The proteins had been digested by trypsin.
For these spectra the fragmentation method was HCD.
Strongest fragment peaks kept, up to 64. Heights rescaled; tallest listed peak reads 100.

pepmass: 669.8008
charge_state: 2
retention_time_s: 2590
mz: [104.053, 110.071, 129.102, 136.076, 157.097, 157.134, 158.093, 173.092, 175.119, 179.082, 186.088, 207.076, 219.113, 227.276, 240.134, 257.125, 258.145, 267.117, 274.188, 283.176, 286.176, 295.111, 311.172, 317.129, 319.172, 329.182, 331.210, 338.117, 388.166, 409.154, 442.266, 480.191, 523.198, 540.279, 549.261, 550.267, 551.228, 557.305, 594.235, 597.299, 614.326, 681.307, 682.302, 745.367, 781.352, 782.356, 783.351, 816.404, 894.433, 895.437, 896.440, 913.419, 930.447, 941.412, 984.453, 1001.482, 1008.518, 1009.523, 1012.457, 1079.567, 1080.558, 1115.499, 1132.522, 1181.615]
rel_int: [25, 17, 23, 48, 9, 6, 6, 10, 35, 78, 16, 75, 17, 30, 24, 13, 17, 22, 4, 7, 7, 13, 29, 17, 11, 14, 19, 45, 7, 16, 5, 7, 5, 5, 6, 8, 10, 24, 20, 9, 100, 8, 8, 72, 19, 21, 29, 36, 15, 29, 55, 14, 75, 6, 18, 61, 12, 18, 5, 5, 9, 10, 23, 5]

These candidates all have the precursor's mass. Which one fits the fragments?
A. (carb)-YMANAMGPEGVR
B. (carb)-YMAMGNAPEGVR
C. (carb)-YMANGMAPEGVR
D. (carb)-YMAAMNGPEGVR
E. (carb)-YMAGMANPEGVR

Option: A; peptide: (carb)-YMANAMGPEGVR. Matches among the b and y ions: 15 for A, 10 for B, 12 for C, 12 for D and 10 for E.

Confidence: highly likely
Explained peaks: immonium M = 104.05; internal-GV-CO = 129.10; immonium Y = 136.08; internal-GV = 157.10; y_1-NH3 = 158.09; y_1 = 175.12; a_1 = 179.08; internal-AN = 186.09; b_1 = 207.08; internal-ANA = 257.13; y_2 = 274.19; internal-MAN = 317.13; y_3 = 331.21; b_2 = 338.12; internal-MANA = 388.17; b_3 = 409.15; b_4 = 523.20; y_5-NH3 = 540.28; y_5 = 557.31; b_5 = 594.24; y_6-NH3 = 597.30; y_6 = 614.33; y_7 = 745.37; y_8 = 816.40; y_9-NH3 = 913.42; y_9 = 930.45; y_10-NH3 = 984.45; y_10 = 1001.48; y_11-NH3 = 1115.50; y_11 = 1132.52